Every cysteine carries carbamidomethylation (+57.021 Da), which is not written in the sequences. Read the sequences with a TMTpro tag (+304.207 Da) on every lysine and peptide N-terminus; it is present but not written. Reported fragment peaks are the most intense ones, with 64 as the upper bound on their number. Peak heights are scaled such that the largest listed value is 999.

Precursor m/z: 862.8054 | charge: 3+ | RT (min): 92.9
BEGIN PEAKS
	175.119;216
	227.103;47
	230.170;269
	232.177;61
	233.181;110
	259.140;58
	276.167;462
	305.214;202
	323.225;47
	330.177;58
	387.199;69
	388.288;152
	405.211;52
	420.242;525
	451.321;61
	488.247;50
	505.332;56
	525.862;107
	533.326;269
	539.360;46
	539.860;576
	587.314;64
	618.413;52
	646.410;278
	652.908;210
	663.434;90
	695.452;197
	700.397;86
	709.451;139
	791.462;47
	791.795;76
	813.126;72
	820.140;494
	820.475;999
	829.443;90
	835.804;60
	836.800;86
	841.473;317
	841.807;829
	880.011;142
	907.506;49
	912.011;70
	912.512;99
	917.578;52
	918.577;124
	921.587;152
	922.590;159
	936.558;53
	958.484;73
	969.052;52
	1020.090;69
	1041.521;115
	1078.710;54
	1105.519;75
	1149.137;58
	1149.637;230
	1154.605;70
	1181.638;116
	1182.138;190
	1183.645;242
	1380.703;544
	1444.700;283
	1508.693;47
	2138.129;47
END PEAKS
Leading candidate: DILKPEIM[Oxidation]EEIVM[Oxidation]ETR
Chance of being right: 99%
Modified residues: oxidation on M8 and oxidation on M13
Formula: C100[13C]14H194N22[15N]4O36S2
Error: +0.1 ppm
Intensity explained: 49%
Bonds covered: 10 of 15
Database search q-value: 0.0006
Protein's organism: Homo sapiens
Precursor neutral mass: 2585.394 Da
Residues whose order the peaks leave open: P5-E6, M8-E10, I11-M13
What each peak is: 175.119 is y1, 259.140 is y2-NH3, 276.167 is y2, 305.214 is whole tag, 387.199 is y3-H2O, 405.211 is y3, 420.242 is b1, 488.247 is y4-CH4SO, 505.332 is a2, 533.326 is b2, 539.860 is b4^2+, 587.314 is y5-CH4SO, 618.413 is a3, 646.410 is b3, 652.908 is b6^2+, 700.397 is y6-CH4SO, 709.451 is b7^2+, 829.443 is y7-CH4SO, 841.473 is p-CH4SO^3+, 841.807 is p-CH4SO^3+ isotope, 912.011 is b10^2+, 912.512 is b10^2+ isotope, 958.484 is y8-CH4SO, 1078.710 is b4, 1105.519 is y9-CH4SO, 1444.700 is y12-CH4SO, 1508.693 is y12

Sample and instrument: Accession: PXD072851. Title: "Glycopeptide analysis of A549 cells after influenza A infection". Host proteins cross-linked to influenza A haemagglutinin were knocked down by siRNA in A549 cells, and the effect on the host proteome and on haemagglutinin glycosylation after infection was measured. Full proteome and glycopeptide-enriched samples were TMT-labelled, pooled and pre-fractionated before LC-MS/MS; these runs are full-proteome fractions of one TMT set. Sample conditions: organism: Homo sapiens; influenza A virus; strain: A549; material: cells; fraction: F14. Protease: trypsin. Tandem mass spectra were obtained by HCD.